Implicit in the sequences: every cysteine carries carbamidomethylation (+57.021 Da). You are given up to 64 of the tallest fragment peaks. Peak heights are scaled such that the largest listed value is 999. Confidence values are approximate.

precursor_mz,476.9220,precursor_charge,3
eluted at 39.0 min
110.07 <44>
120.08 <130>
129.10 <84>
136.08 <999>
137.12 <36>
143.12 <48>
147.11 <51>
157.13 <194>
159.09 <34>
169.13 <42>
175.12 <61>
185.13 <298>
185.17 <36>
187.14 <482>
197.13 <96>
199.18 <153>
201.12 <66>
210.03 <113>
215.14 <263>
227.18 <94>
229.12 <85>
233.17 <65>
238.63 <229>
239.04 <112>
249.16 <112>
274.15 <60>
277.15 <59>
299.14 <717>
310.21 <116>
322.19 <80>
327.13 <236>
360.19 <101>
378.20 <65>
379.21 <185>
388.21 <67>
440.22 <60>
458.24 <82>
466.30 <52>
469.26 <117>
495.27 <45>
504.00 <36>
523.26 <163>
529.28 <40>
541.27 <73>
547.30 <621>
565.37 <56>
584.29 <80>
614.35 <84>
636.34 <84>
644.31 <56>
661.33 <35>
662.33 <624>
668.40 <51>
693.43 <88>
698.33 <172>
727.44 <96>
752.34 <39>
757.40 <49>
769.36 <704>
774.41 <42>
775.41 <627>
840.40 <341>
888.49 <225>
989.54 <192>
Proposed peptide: YYITIIDAPGHR[Label:13C(6)15N(4)]
Estimated confidence: confident
Alternatives: n/a
Modified residues: a heavy SILAC label on R12
Calculated monoisotopic mass: 1427.7437 Da
Error: +0.4 ppm
Share of listed intensity explained: 69%
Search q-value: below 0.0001
Protein's organism: Homo sapiens
Residues the ladder does not order: none
Fragment ions: immonium Y = 136.08, a2+ = 299.14, y7+ = 775.41, y6+ = 662.33, y5+ = 547.30, internal IT-CO = 187.14, y1+ = 185.13, internal IT = 215.14, b2+ = 327.13, y4++ = 238.63, y8+ = 888.49, y9+ = 989.54, y3+ = 379.21, b4-H2O+ = 523.26, internal II-CO = 199.18, internal YI-CO = 249.16, internal YIT-H2O = 360.19, internal IT-H2O = 197.13, internal II = 227.18, internal ID = 229.12, b5-H2O+ = 636.34, y2+ = 322.19, b4+ = 541.27, y7++ = 388.21, internal ID-CO = 201.12, internal YIT = 378.20, y5++ = 274.15, b3+ = 440.22, internal YI = 277.15, y6-H2O+ = 644.31, y7-H2O+ = 757.40, y9++ = 495.27, immonium H = 110.07

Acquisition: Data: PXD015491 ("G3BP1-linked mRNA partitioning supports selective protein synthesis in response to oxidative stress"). Source organism: Homo sapiens. Sample conditions: strain: PC-3; material: cells; extract: streptavidin pull-down of APEX-biotinylated proteins; silac mix: light empty-vector APEX control and heavy APEX-G3BP1. The digest was prepared with trypsin. Mass spectrometer Orbitrap Fusion Lumos, fragmentation HCD.